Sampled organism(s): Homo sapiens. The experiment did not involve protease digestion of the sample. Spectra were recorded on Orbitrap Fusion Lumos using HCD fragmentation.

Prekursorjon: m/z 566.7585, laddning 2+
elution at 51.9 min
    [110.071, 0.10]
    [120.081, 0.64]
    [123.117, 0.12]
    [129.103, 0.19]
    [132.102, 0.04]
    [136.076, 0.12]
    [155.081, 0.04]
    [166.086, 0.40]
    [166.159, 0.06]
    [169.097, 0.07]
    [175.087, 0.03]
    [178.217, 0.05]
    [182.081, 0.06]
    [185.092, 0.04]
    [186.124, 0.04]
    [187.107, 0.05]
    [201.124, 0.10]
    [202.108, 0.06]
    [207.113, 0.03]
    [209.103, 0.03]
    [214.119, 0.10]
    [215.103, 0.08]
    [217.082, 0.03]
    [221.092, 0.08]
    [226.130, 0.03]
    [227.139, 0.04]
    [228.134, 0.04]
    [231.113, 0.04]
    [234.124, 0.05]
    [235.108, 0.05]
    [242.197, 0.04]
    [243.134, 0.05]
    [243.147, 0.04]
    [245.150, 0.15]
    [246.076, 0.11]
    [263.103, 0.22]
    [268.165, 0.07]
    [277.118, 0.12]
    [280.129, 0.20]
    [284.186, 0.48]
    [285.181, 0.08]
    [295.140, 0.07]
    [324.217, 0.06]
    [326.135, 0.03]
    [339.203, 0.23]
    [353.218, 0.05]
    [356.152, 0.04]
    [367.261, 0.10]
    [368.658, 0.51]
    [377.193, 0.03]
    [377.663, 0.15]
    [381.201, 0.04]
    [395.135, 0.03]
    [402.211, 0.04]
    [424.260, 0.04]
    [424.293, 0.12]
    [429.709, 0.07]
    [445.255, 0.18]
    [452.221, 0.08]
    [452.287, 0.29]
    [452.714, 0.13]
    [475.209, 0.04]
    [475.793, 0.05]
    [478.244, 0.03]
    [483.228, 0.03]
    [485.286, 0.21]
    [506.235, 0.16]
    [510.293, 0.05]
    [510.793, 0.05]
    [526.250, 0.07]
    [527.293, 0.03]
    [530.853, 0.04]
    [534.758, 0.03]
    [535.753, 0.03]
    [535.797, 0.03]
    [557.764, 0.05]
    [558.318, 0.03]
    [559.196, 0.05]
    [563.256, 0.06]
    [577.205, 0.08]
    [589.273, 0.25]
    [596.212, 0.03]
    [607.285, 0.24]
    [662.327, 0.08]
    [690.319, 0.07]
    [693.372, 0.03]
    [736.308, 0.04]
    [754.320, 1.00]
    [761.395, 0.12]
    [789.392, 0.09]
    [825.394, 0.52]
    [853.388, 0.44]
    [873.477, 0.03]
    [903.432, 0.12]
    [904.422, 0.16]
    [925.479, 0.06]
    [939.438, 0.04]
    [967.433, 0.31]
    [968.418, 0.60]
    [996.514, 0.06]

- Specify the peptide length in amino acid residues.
  Length: 9 residues.

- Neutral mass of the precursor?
  From (m/z − 1.00728) × 2 we get 1131.502 Da.

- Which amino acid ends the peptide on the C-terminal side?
  Phenylalanine (F)

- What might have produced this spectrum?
  RGYETM(ox)VNF, 99%

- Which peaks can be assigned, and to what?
  120.081 [immonium F], 136.076 [immonium Y], 166.086 [y1], 186.124 [internal VN-CO], 214.119 [internal VN], 221.092 [internal GY], 263.103 [y2-NH3], 280.129 [y2], 295.140 [b5-H2O^2], 368.658 [b6-H2O^2], 377.193 [b3], 377.663 [b6^2], 475.209 [b8-H2O^2], 478.244 [a4], 506.235 [b4], 534.758 [prec-CH4SO^2], 589.273 [b5-H2O], 607.285 [b5], 690.319 [b6-CH4SO], 736.308 [b6-H2O], 754.320 [b6], 789.392 [b7-CH4SO], 825.394 [a7], 853.388 [b7], 903.432 [b8-CH4SO], 939.438 [a8], 967.433 [b8]

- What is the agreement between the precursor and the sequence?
  That is an error of +0.5 ppm, since the calculated m/z is 566.7582.

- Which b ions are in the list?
  b3, b4, b5, b6, b7 and b8.

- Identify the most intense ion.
  For m/z 754.320, the assignment is b6: the first 6 residues (RGYETM), charge 1+.